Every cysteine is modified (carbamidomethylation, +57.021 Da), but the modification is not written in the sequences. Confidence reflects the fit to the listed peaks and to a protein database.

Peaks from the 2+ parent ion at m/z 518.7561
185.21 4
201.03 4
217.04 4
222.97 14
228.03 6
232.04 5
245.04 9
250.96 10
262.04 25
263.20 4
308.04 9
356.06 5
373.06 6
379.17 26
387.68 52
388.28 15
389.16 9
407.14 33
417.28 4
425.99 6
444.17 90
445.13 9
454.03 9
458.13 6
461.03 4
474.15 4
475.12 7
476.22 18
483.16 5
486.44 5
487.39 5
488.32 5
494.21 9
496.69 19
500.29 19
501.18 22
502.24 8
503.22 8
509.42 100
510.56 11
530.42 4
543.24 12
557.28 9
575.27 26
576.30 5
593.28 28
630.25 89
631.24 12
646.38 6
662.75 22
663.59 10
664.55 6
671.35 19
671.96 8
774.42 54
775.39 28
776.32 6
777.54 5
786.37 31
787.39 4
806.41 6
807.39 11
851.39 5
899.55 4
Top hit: SYGVSVPN(deam)GR
Conf.: strong
Competing matches: none
Mods: deamidation on N8 | Formula: C44H69N13O16 | Calculated mass: 1035.4985 Da | Precursor error: -0.8 ppm | Explained intensity: 51% | Backbone bonds with an ion: 6 of 9 | Protein: Succinate--CoA ligase [ADP-forming] subunit beta (sucC, A0A7V9Z4N6) | Position in protein: 14-23 | Neutral mass: 1035.498 Da | Residues whose order the peaks leave open: S1-Y2, P7-N8, G9-R10
Fragment assignments:
y2: 232.04
y4: 444.17
y5: 543.24
y6: 630.25
y8: 786.37
b2: 250.96
b3: 308.04
b4: 407.14
b5: 494.21
b6: 593.28
b5-H2O: 476.22
b6-H2O: 575.27
a2: 222.97
a4: 379.17
p-H2O++: 509.42
y4 isotope: 445.13
b6-H2O isotope: 576.30
y6 isotope: 631.24

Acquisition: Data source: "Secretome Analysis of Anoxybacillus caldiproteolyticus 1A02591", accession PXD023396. The sample is from Thermaerobacillus caldiproteolyticus. Experimental condition: strain: 1A02591; material: culture supernatant (secretome); medium: casein medium (0.3% casein, 0.2% yeast extract, artificial seawater, pH 7.5); time: 12 h growth at 55°C; extract: TCA/acetone precipitated proteins, trypsin digest; genome: JAEILW000000000. Enzyme used for proteolysis: trypsin. Spectra from LTQ Orbitrap Elite, fragmentation method CID. Fragment masses are of low resolution, good to about 0.5 m/z.